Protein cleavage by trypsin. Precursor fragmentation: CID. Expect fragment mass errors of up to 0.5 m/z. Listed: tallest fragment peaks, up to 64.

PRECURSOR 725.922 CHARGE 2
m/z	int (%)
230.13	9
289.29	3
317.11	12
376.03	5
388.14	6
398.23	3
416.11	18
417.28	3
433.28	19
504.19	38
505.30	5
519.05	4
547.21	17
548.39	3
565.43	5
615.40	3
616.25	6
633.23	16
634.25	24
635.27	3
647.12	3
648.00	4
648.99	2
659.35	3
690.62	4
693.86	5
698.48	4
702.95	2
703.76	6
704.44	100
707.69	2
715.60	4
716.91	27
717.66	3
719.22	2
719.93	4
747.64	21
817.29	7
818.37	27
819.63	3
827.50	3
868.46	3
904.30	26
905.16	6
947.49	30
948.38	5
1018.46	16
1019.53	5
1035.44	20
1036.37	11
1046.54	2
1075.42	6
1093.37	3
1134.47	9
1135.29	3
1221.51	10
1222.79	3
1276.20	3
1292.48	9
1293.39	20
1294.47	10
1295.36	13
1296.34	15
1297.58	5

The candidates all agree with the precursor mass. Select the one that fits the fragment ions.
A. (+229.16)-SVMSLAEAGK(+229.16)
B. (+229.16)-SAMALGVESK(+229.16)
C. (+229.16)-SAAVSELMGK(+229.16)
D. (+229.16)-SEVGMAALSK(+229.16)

A; (+229.16)-SVMSLAEAGK(+229.16). b and y ion matches: 18 for A, 7 for B, 7 for C and 5 for D.

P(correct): 0.99
Labelled peaks: 289.29 (a1), 317.11 (b1), 376.03 (y1), 388.14 (a2), 398.23 (b2-H2O), 416.11 (b2), 417.28 (b2 M+1), 433.28 (y2), 504.19 (y3), 505.30 (y3 M+1), 547.21 (b3), 548.39 (b3 M+1), 615.40 (y4-H2O), 633.23 (y4), 634.25 (b4), 635.27 (b4 M+1), 704.44 (y5), 716.91 (precursor-H2O^2), 817.29 (y6), 818.37 (b6), 904.30 (y7), 905.16 (y7 M+1), 947.49 (b7), 948.38 (b7 M+1), 1018.46 (b8), 1019.53 (b8 M+1), 1035.44 (y8), 1036.37 (y8 M+1), 1075.42 (b9), 1134.47 (y9), 1135.29 (y9 M+1)